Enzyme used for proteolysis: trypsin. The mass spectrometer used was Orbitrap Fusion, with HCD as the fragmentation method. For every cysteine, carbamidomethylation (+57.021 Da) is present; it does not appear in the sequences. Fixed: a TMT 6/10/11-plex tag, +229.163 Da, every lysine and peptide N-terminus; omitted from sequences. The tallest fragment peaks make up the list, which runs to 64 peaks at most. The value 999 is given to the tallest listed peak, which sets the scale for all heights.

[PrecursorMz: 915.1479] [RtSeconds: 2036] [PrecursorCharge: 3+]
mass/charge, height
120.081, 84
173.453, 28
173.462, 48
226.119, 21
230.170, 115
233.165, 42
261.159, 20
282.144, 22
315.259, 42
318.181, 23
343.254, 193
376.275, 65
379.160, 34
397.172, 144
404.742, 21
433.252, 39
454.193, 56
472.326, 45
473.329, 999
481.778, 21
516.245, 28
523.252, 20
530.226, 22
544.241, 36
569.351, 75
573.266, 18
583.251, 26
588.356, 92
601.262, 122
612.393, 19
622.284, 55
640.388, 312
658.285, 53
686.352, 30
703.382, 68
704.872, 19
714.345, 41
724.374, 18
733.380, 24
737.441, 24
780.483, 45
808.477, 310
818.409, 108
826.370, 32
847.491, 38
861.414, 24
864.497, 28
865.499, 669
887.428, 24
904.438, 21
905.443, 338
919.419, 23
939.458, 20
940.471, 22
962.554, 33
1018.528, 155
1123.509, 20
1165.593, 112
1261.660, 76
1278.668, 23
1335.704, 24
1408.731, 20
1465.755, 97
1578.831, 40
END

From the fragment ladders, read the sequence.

A neutral mass of 2742.422 Da follows from the precursor at m/z 915.1479 with charge 3+.

y-ion ladder, read starting at the C-terminus, from H2O plus a proton (19.018):
y1 376.275: +357.257 = K(+229.16)
y2 473.329: +97.054 = P
y3 588.356: +115.027 = D
y4 703.382: +115.026 = D
y5 818.409: +115.027 = D
y6 905.443: +87.034 = S
y7 1018.528: +113.085 = L/I
y8 1165.593: +147.065 = F
y9 1278.668: +113.075 = L/I
y10 1335.704: +57.036 = G
From the final y ion to the whole peptide (MH+): 1407.73 = residues left unassigned

b series from the N-terminal end, starting value H+ (1.007):
b1 343.254: +342.247 = L/I with the terminal +229.16
b3 569.351: +226.097 = perhaps E + P (order unknown)
b4 640.388: +71.037 = A
b5 737.441: +97.053 = P
b6 808.477: +71.036 = A
b7 865.499: +57.022 = G
b8 962.554: +97.055 = P
b 1261.660: +299.106 = residues left unassigned
b 1408.731: +147.071 = F
b 1465.755: +57.024 = G
b 1578.831: +113.076 = L/I

Reading, N- to C-terminus: L<226.097>APAGP<299.106>FGLFLSDDDPK (unresolved stretches are given as masses). Read L as L or I.

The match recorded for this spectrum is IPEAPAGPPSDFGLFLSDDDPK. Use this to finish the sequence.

Gap 226.097 -> PE (226.095)
Gap 299.106 -> PSD (299.112)
Its calculated mass is 2742.416 Da, and the precursor gives 2742.422.

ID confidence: very high, 99%
Interpreted peaks: imm(F) = 120.081 | int. PAG = 226.119 | tag ion = 230.170 | int. LF-28 = 233.165 | int. LF = 261.159 | int. PPS = 282.144 | a1 = 315.259 | int. FGL = 318.181 | b1 = 343.254 | y1 = 376.275 | int. PPSD = 397.172 | y2 = 473.329 | int. PEAPAG = 523.252 | int. PPSDF = 544.241 | b3 = 569.351 | y3 = 588.356 | int. PPSDFG = 601.262 | a4 = 612.393 | b4 = 640.388 | y4-17 = 686.352 | y4 = 703.382 | y11-17^2 = 733.380 | b5 = 737.441 | a6 = 780.483 | b6 = 808.477 | y5 = 818.409 | b7-18 = 847.491 | b7 = 865.499 | y6-18 = 887.428 | y6 = 905.443 | b8 = 962.554 | y7 = 1018.528 | y8 = 1165.593 | b11 = 1261.660 | y9 = 1278.668 | y10 = 1335.704 | b12 = 1408.731 | b13 = 1465.755 | b14 = 1578.831